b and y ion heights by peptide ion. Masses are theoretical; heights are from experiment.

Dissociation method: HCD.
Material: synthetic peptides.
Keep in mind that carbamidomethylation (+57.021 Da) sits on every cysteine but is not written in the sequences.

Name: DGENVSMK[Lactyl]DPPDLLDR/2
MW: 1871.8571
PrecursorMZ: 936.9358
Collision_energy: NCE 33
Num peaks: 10
173.056 10 b2
175.119 24 y1
290.146 5 y2
302.098 8 b3
416.141 8 b4
516.314 14 y4
825.446 100 y7
1140.589 8 y9
1271.630 8 y10
1358.662 15 y11

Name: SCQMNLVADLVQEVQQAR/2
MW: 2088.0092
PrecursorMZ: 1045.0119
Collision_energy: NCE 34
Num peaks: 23
175.119 14 y1
246.156 6 y2
248.070 15 b2
374.215 6 y3
376.129 23 b3
502.273 16 y4
507.169 8 b4
601.342 17 y5
621.212 7 b5
730.384 14 y6
734.296 19 b6
833.364 2 b7
858.443 31 y7
904.402 1 b8
957.511 26 y8
1070.595 33 y9
1132.513 2 b10
1185.622 39 y10
1256.659 100 y11
1355.728 63 y12
1468.812 19 y13
1582.855 20 y14
1713.895 8 y15

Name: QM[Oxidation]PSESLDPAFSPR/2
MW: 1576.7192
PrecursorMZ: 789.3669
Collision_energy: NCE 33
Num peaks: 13
175.119 4 y1
272.172 10 y2
359.204 25 y3
506.272 6 y4
577.309 2 y5
651.820 10 y12^2
674.362 100 y6
789.389 25 y7
902.473 14 y8
989.505 34 y9
1118.548 11 y10
1205.580 7 y11
1302.632 8 y12

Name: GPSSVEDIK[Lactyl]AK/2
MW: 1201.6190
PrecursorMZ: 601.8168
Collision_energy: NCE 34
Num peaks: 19
147.113 28 y1
155.081 52 b2
218.150 16 y2
242.114 26 b3
329.146 8 b4
418.266 51 y3
428.214 4 b5
437.748 1 y7^2
531.350 35 y4
557.257 1 b6
573.306 11 y10^2
646.377 38 y5
672.284 1 b7
775.420 100 y6
785.368 1 b8
874.488 49 y7
961.520 55 y8
1048.552 77 y9
1145.605 1 y10

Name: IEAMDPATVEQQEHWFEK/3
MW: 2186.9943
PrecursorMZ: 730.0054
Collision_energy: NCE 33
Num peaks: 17
147.113 24 y1
243.134 100 b2
276.155 15 y2
314.171 27 b3
423.224 11 y3
609.303 13 y4
746.362 10 y5
814.889 51 y13^2
872.402 5 y14^2
875.405 9 y6
973.441 6 y16^2
1003.463 5 y7
1131.522 11 y8
1260.564 25 y9
1359.633 16 y10
1460.680 19 y11
1628.770 13 y13

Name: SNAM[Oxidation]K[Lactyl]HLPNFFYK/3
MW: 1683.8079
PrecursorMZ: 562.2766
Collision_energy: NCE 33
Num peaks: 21
147.113 43 y1
202.082 46 b2
273.119 13 b3
310.176 39 y2
379.169 4 b6^2
408.208 15 y6^2
420.155 3 b4
457.245 20 y3
533.279 9 y8^2
604.313 14 y4
633.338 18 y9^2
706.855 11 y10^2
718.356 13 y5
742.374 25 y11^2
757.330 4 b6
799.395 6 y12^2
815.409 100 y6
870.414 3 b7
928.493 29 y7
1065.552 19 y8
1265.668 6 y9

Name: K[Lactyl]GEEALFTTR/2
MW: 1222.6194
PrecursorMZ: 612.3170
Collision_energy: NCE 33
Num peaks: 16
175.119 13 y1
258.145 34 b2
276.167 8 y2
377.214 25 y3
387.187 43 b3
516.230 8 b4
524.283 41 y4
587.267 6 b5
637.367 35 y5
700.351 2 b6
708.404 54 y6
837.446 52 y7
847.420 1 b7
948.467 11 b8
966.489 47 y8
1023.511 100 y9

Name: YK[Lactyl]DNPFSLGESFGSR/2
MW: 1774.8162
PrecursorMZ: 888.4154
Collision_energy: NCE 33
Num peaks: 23
175.119 10 y1
262.151 3 y2
319.172 6 y3
364.187 31 b2
466.241 6 y4
479.214 22 b3
553.273 20 y5
592.291 4 y11^2
593.257 8 b4
649.312 2 y12^2
682.315 10 y6
690.309 2 b5
729.333 1 b12^2
739.337 57 y7
837.378 1 b6
852.421 27 y8
939.453 44 y9
1037.494 1 b8
1086.521 19 y10
1183.574 100 y11
1297.617 27 y12
1412.644 49 y13
1612.760 2 y14

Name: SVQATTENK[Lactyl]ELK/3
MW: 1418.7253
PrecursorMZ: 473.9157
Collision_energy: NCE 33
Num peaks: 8
147.113 100 y1
187.108 2 b2
260.197 58 y2
315.166 3 b3
386.203 2 b4
580.775 7 b10^2
703.398 66 y5
832.441 37 y6

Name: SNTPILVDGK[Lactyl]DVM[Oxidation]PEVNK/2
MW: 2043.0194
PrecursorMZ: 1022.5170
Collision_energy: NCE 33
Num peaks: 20
147.113 8 y1
202.082 35 b2
261.156 33 y2
303.130 18 b3
360.224 13 y3
400.183 5 b4
489.267 3 y4
513.267 11 b5
586.320 100 y5
626.351 6 b6
733.355 17 y6
832.423 14 y7
871.456 3 y15^2
947.450 16 y8
1147.566 3 y9
1204.588 23 y10
1319.615 38 y11
1418.683 18 y12
1531.767 18 y13
1741.904 3 y15